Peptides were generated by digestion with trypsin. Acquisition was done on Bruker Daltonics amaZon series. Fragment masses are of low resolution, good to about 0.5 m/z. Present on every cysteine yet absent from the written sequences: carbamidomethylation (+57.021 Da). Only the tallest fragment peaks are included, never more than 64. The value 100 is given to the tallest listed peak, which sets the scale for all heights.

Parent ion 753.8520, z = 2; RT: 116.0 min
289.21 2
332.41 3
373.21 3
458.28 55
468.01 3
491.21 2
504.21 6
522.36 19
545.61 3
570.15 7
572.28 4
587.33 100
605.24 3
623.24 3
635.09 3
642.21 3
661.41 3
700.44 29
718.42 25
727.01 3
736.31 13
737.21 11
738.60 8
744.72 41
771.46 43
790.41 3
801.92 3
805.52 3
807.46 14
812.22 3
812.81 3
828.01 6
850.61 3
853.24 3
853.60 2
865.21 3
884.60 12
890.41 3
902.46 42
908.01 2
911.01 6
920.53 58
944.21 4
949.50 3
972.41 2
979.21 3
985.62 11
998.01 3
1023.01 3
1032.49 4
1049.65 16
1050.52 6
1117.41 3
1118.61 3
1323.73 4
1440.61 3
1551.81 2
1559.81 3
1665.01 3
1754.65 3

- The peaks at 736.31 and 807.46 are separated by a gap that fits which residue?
  Gap 71.15: alanine (A), residue mass 71.04.

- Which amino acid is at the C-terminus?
  R (arginine).

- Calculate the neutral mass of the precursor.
  It is 1505.689 Da, since (m/z − 1.00728) × 2 gives that value.

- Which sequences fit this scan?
  - FSDGDTIAIEPWR | 0.99

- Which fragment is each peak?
  587.33 y4
920.53 b9
458.28 y3
771.46 y6
902.46 b9-H2O
744.72 precursor-H2O(2+)
700.44 y5
718.42 b7-H2O
522.36 b5
1049.65 b10
807.46 b8
736.31 b7
884.60 y7
985.62 y8
1050.52 b10 M+1
504.21 b5-H2O
1032.49 b10-NH3
790.41 b8-NH3
605.24 b6-H2O
1118.61 a11
623.24 b6

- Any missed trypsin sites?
  None.